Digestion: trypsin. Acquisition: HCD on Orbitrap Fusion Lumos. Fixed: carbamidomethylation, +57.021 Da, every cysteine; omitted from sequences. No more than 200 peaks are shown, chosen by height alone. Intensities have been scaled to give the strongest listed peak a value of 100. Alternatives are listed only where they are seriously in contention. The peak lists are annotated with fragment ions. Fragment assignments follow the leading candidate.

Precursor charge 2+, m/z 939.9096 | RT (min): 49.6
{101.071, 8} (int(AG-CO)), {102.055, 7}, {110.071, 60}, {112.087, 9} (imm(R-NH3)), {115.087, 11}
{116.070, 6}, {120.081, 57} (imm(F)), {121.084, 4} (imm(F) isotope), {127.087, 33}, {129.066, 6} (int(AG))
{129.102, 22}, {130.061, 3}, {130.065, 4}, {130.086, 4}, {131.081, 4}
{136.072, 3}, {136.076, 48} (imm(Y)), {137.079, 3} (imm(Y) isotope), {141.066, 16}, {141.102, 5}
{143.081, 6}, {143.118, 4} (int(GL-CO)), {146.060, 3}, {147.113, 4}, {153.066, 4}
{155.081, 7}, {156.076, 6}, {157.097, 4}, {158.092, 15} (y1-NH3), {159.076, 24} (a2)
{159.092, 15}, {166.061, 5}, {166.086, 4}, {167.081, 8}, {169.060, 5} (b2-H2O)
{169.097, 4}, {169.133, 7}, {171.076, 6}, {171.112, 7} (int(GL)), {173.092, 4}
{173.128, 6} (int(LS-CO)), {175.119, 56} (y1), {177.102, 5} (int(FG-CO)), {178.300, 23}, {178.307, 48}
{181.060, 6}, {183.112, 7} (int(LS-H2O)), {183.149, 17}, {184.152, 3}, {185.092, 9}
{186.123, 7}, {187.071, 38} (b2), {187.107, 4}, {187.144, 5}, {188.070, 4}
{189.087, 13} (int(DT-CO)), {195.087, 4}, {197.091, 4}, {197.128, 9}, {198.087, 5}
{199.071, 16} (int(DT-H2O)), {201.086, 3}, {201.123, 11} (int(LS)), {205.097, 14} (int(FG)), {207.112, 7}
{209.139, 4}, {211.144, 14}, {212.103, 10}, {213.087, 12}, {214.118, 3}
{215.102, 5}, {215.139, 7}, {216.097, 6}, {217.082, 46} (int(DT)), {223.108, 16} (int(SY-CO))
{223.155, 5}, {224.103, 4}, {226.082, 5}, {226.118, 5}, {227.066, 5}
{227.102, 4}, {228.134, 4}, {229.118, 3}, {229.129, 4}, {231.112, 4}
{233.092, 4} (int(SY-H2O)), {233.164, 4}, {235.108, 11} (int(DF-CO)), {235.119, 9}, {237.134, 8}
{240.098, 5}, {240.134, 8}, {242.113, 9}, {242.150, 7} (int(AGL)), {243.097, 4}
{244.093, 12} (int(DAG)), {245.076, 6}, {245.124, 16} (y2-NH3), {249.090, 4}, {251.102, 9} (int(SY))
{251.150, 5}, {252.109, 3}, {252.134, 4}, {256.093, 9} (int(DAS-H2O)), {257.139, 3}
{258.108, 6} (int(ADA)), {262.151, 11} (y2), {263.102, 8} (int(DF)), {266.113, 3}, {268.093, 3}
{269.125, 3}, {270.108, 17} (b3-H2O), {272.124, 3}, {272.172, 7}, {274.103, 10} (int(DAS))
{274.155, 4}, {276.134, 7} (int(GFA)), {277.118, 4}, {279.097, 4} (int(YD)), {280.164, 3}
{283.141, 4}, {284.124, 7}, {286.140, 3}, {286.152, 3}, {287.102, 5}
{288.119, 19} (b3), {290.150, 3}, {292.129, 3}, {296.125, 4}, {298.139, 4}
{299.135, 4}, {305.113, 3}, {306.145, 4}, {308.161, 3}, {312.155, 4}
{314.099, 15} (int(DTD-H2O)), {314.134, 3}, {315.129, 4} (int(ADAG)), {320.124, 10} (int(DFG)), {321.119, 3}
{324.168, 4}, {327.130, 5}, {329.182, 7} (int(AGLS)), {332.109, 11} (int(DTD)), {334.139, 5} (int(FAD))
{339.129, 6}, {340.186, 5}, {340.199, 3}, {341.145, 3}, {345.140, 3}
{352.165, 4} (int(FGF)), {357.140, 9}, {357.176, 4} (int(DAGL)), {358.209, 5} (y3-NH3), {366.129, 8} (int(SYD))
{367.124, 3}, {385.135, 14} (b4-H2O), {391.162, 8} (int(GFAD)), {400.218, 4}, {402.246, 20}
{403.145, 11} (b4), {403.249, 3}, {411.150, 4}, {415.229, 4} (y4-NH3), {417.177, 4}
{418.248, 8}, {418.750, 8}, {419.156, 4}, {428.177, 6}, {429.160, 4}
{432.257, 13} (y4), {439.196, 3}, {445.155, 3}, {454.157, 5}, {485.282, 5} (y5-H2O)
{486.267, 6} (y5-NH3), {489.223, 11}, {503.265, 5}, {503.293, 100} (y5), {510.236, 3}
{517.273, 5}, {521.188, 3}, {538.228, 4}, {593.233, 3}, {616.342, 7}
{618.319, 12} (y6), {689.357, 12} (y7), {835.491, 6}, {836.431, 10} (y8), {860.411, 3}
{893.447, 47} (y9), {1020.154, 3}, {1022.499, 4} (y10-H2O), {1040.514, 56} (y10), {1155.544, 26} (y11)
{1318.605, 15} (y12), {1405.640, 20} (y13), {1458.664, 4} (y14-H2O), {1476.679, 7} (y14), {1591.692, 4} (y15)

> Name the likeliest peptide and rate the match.
ADTDASYDFGFADAGLSR - 99%

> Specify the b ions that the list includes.
b2, b3 and b4.

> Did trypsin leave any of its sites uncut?
None present.